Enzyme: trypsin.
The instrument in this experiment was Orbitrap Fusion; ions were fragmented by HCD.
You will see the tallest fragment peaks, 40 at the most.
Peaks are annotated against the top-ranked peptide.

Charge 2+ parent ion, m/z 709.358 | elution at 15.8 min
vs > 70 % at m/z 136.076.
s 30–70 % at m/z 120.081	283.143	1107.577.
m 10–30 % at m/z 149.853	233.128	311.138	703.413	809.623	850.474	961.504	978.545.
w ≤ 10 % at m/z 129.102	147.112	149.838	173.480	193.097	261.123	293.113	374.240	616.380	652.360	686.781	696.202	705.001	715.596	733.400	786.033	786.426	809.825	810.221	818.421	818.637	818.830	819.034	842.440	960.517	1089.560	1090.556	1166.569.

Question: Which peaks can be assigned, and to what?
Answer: 147.112 is y1 +K, 374.240 is y3 +NI, 616.380 is y4 +K(gg), 703.413 is y5 +S, 850.474 is y6 +F, 978.545 is y7 +Q, 1107.577 is y8 +E, 311.138 is b2 +FY, 129.102 is y1-H2O, 960.517 is y7-H2O, 961.504 is y7-NH3, 1089.560 is y8-H2O, 1090.556 is y8-NH3, 283.143 is a2, 293.113 is int. YE, 120.081 is immonium F, 136.076 is immonium Y

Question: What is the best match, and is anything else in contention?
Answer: FYEQFSK(gg)NIK (0.99)

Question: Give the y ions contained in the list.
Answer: y1, y3, y4, y5, y6, y7 and y8.

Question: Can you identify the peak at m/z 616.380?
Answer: What appears at m/z 616.380 is y4, namely the last 4 residues (KNIK), charge 1+.